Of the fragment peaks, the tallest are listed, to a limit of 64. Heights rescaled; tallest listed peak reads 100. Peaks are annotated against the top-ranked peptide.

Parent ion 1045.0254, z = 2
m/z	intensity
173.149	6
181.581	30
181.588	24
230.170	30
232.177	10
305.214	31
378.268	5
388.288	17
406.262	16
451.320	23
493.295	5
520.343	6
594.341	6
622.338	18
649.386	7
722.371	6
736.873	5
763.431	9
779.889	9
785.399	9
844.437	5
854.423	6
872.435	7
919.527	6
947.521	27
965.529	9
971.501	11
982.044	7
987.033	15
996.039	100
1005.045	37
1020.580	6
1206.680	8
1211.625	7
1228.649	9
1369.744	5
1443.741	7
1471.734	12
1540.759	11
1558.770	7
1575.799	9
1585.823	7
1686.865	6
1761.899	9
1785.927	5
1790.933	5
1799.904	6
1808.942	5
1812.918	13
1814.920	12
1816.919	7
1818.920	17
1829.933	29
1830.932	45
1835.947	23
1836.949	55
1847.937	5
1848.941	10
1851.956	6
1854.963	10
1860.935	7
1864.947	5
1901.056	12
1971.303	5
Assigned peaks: y1 +K[TMTpro] 451.320, b1 +[TMTpro]-T 406.262, b2 +S 493.295, b3 +E 622.338, b4 +Y 785.399, b5 +S 872.435, b6 +V 971.501, b8 +TR 1228.649, b10 +NE 1471.734, y2-H3PO4 520.343, y3-H3PO4 649.386, y4-H3PO4 763.431, y5-H3PO4 919.527, y6-H3PO4 1020.580, y8-H3PO4 1206.680, y9-H3PO4 1369.744, y11-H3PO4 1585.823, b5-H2O 854.423, b8-NH3 1211.625, b11-H3PO4 1540.759, a1 378.268, a3 594.341, a5 844.437, a10 1443.741, parent-H3PO4^2 996.039, tag ion 305.214
Candidate: [TMTpro]-TSEYSVTRNES[Phospho]K[TMTpro] (prob. 0.99)
Mods: a TMTpro tag on the N-terminus, phosphorylation on S11 and a TMTpro tag on K12; Molecular formula: C73[13C]14H144N19[15N]4O33P; Cleavages seen: 9 of 11; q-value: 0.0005; Taxon: Plasmodium falciparum; Observed mass: 2088.036 Da; Stretches of unproven order: T7-R8, N9-E10

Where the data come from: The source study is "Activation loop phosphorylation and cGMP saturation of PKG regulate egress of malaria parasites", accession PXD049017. Sampled organism(s): Plasmodium falciparum 3D7. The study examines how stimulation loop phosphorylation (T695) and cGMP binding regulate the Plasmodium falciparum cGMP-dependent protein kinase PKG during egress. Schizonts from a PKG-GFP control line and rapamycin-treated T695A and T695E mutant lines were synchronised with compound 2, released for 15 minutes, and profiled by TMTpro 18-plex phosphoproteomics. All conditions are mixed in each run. Recorded for this sample: strain: 3D7; material: schizonts; treatment: compound 2 for 2 h then washout for 15 min; extract: phosphopeptides (SMOAC TiO2 and Fe-NTA), high pH reversed-phase fraction; tmt mix: PKG-GFP control, pkg T695A and pkg T695E lines (rapamycin treated), 3 biological x 2 technical replicates; fraction: 4. enzyme=trypsin. Fragment spectra were generated by HCD and measured on Orbitrap Eclipse.